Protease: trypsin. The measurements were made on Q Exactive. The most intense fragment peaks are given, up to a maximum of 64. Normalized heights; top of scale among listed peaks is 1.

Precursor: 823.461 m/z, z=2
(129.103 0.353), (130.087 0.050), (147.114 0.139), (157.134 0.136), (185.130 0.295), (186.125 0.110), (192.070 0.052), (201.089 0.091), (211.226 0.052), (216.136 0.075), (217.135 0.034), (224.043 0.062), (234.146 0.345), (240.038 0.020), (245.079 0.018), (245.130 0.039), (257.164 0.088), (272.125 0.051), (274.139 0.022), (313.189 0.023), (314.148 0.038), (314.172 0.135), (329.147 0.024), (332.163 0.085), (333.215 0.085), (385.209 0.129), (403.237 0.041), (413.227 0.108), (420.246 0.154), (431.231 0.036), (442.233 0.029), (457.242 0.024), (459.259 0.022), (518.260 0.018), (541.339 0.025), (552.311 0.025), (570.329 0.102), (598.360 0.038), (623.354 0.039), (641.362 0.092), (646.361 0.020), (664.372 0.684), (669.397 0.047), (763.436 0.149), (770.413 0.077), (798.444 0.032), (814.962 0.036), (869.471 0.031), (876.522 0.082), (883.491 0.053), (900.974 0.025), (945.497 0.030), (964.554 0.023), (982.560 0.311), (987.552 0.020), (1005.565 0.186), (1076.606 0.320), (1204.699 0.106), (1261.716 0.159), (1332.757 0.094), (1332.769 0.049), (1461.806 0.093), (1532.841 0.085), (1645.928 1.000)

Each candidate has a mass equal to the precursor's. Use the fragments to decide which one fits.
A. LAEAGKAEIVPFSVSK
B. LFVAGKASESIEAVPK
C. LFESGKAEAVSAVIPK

A
Match counts for b and y ions: 23 for A, 3 for B and 2 for C.

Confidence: 99%
Identified fragments: 1645.928: prec; 664.372: y6; 129.103: y1-H2O; 234.146: y2; 1076.606: y10; 982.560: b10; 185.130: b2; 1005.565: y9; 1261.716: y12; 420.246: y4; 763.436: y7; 147.114: y1; 157.134: a2; 314.172: b3; 385.209: b4; 186.125: internal GK; 1204.699: y11; 570.329: b6; 1332.757: y13; 1461.806: y14; 641.362: b7; 201.089: internal AE; 257.164: internal AGK; 332.163: internal PFS; 333.215: y3; 1532.841: y15; 876.522: y8; 770.413: b8; 216.136: y2-H2O; 883.491: b9; 272.125: internal AEA; 130.087: y1-NH3; 245.130: internal PF; 623.354: b7-H2O; 431.231: internal VPFS; 814.962: prec-NH3^2; 217.135: internal PF-CO; 442.233: b5; 552.311: b6-H2O; 329.147: internal AEAG; 964.554: b10-H2O; 274.139: internal SVS; 987.552: y9-H2O; 646.361: y6-H2O; 518.260: internal PFSVS